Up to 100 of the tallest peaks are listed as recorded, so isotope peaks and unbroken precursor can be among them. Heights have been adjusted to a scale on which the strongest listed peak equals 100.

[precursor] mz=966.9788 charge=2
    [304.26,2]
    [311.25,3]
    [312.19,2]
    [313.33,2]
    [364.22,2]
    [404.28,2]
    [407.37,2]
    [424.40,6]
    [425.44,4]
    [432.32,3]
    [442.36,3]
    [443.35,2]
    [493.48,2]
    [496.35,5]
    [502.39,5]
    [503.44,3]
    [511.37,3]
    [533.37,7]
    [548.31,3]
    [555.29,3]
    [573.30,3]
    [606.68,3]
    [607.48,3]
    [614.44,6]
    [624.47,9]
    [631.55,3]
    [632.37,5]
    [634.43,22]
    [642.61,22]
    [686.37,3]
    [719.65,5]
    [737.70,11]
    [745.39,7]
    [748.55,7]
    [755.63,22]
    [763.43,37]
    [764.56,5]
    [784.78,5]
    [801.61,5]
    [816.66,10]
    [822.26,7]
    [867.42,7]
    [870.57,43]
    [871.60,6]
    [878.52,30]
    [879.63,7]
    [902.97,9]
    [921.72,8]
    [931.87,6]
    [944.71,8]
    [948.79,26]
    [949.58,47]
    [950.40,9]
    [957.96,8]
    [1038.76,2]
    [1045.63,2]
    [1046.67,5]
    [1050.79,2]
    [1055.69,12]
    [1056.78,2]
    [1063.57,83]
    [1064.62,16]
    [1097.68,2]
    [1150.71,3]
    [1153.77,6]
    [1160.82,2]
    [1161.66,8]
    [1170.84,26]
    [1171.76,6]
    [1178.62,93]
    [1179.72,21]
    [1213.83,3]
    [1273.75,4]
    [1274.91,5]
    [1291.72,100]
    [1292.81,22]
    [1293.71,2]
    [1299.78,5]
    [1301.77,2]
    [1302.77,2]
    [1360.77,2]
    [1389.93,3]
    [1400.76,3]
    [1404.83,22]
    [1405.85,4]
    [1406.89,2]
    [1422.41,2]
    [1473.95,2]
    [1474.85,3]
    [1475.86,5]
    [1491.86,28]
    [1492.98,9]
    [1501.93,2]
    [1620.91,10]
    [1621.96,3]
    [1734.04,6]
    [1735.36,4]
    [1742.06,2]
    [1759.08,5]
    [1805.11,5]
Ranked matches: {"KALESIIDNADETTQER": 0.99}
Modified residues: none
Formula: C79H133N23O33
Calculated mass: 1931.9436 Da
Mass error: -0.3 ppm
Bond coverage: 16 of 16
Protein's organism: Staphylococcus aureus
Order taken from the database: none
Peaks accounted for:
304.26	y2
424.40	b4-H2O
432.32	y3
442.36	b4
511.37	b5-H2O
533.37	y4
614.44	a6
624.47	b6-H2O
634.43	y5
642.61	b6
737.70	b7-H2O or y13-H2O 2+
745.39	y6-H2O
755.63	b7
763.43	y6
764.56	y6 isotope
870.57	b8
871.60	b8 isotope
878.52	y7
879.63	y7 isotope
902.97	y16 2+
949.58	y8
950.40	y8 isotope
1038.76	b10-NH3
1045.63	y9-H2O
1055.69	b10
1056.78	b10 isotope
1063.57	y9
1064.62	y9 isotope
1153.77	b11-NH3
1161.66	y10-NH3
1170.84	b11
1171.76	b11 isotope
1178.62	y10
1179.72	y10 isotope
1273.75	y11-H2O
1291.72	y11
1292.81	y11 isotope
1299.78	b12
1400.76	b13
1404.83	y12
1405.85	y12 isotope
1474.85	y13-NH3
1491.86	y13
1492.98	y13 isotope
1501.93	b14
1620.91	y14
1621.96	y14 isotope
1734.04	y15
1759.08	b16
1805.11	y16

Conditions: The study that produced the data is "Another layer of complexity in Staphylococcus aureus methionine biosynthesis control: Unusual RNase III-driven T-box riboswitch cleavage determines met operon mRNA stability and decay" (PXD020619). The analysed material came from Staphylococcus aureus subsp. aureus str. Newman. Conditions of this sample: strain: Newman; material: cells; medium: chemically defined medium without methionine; treatment: methionine addition after methionine deprivation; dose: 10 mM methionine. Proteolysis was carried out with trypsin. Expect fragment mass errors of up to 0.5 m/z.